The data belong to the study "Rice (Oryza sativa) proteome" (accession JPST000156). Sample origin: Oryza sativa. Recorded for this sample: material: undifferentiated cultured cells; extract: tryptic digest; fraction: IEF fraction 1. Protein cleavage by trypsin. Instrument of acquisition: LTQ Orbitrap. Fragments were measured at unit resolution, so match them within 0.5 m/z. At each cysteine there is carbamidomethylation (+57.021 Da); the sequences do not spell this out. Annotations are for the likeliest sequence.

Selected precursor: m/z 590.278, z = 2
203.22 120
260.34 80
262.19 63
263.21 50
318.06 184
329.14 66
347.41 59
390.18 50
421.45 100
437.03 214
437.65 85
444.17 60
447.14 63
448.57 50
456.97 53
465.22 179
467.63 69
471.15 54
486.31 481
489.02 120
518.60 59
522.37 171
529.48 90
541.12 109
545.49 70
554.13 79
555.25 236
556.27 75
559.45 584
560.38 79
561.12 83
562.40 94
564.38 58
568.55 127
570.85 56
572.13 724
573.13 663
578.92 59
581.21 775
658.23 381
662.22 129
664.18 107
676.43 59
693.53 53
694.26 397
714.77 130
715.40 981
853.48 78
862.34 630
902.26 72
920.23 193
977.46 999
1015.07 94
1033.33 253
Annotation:
m/z 260.34: y2
m/z 486.31: y4
m/z 658.23: y6
m/z 715.40: y7
m/z 862.34: y8
m/z 977.46: y9
m/z 203.22: b2
m/z 318.06: b3
m/z 465.22: b4
m/z 522.37: b5
m/z 694.26: b7
m/z 920.23: b9
m/z 1033.33: b10
m/z 447.14: b4-H2O
m/z 561.12: b6-H2O
m/z 676.43: b7-H2O
m/z 902.26: b9-H2O
m/z 581.21: parent-H2O^2+
Sequences that fit:
1. TTDFGGDPEIK | firm
Modifications: none | Elemental formula: C51H78N12O20 | Theoretical neutral mass: 1178.5455 Da | Matched intensity: 56% | Bonds covered: 7 of 10 | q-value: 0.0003 | Neutral mass: 1178.541 Da | Residues the ladder does not order: G6-D7, P8-E9